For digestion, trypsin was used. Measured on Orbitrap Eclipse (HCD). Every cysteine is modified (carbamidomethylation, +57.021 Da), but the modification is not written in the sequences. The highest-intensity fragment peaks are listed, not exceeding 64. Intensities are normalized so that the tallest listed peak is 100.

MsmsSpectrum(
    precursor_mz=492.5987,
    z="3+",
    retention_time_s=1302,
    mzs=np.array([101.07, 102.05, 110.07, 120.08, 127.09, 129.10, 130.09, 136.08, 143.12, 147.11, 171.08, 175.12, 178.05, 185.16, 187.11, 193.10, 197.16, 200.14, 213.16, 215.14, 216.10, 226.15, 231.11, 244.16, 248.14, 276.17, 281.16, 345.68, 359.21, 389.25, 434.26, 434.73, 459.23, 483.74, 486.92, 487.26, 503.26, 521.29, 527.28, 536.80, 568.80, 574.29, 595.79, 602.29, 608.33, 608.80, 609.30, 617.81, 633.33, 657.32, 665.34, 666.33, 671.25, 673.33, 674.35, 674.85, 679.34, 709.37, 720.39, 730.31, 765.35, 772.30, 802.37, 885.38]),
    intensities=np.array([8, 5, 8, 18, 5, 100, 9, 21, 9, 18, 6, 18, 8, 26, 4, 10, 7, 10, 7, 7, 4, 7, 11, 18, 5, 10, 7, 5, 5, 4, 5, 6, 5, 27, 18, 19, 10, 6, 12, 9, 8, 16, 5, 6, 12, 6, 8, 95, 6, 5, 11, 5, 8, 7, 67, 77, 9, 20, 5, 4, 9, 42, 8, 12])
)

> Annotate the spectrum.
mz,ion
101.07,Imm-Q
102.05,Imm-E
175.12,y1
276.17,y2
281.16,y4^2
345.68,y5^2
486.92,parent-17^3
487.26,parent-17^3 13C
527.28,b5-17
574.29,y9^2
608.80,y10-18^2
609.30,y10-17^2
617.81,y10^2
665.34,y11-18^2
673.33,y5-17
674.35,y11^2
674.85,y11^2 13C
802.37,y6-17

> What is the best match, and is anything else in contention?
- KLSSQLEEERTR: 0.99
Likely interfering peptide: QFTSSSSIK, 2+, precursor 492.75. Ions: y1 147.11, y4 434.26, y5 521.29, y6 608.33, y7 709.37